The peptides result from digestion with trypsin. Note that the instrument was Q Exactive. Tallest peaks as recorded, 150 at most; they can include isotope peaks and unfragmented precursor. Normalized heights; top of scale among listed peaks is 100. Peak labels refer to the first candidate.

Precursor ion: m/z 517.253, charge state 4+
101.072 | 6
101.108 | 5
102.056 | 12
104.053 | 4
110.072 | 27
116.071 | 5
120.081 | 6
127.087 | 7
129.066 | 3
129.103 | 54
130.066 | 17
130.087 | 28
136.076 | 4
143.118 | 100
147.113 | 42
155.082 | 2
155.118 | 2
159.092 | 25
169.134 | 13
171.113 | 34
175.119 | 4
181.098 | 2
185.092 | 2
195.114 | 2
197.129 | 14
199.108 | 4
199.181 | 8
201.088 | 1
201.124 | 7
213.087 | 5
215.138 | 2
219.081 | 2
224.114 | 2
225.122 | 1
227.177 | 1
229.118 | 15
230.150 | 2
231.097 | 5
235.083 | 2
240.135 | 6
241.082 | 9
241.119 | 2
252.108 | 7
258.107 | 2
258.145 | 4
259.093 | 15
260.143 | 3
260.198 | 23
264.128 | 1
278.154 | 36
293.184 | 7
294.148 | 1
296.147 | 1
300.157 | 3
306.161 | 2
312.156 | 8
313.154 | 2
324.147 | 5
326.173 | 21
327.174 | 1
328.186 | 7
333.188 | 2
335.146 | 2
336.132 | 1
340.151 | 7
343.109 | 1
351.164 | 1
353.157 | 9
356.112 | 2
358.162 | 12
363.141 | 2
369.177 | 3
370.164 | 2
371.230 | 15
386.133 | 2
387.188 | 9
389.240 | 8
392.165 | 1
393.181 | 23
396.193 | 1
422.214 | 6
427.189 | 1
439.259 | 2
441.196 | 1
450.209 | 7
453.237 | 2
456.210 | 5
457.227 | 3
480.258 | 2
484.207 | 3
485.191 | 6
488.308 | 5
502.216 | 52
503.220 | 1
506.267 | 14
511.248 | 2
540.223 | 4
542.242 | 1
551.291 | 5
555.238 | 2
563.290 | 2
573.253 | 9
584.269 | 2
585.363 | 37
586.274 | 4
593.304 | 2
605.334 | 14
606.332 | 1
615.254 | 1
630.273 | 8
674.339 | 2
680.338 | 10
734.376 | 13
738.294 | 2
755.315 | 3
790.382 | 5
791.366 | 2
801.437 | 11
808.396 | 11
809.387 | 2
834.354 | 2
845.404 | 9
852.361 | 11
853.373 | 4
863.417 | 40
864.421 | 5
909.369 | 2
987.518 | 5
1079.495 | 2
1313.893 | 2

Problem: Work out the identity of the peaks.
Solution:
101.108  a1+
102.056  Imm-E
110.072  Imm-H
129.103  y1-H2O+
130.087  y1-NH3+
147.113  y1+
159.092  Imm-W
185.092  b3-H2O++
230.150  a2+
240.135  b2-H2O+
241.119  b2-NH3+
258.145  b2+
260.198  y2+
293.184  y5++
312.156  internal DPV
326.173  internal PVE
327.174  internal PVE 13C
335.146  internal TNH-H2O
353.157  internal TNH
369.177  b3-H2O+
370.164  b3-NH3+
371.230  y3-H2O+
387.188  b3+
389.240  y3+
439.259  internal PVEL
441.196  internal DPVE
450.209  internal PTNH
456.210  b12+++
484.207  b4-H2O+
485.191  b4-NH3+
488.308  y4+
502.216  b4+
503.220  b4+ 13C
540.223  internal HWTD
555.238  b5-H2O+
573.253  b5+
585.363  y5+
630.273  b6+
801.437  y7+
987.518  y8+

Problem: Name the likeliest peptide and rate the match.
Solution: KEEDAGPTNHWTDPVELK, 0.99
Likely also present: AVEEVIDMK [z=2] - b2+ 171.113, y2+ 278.154, b3+ 300.157, y3+ 393.181, y4+ 506.267, y5+ 605.334, y6+ 734.376, y7+ 863.417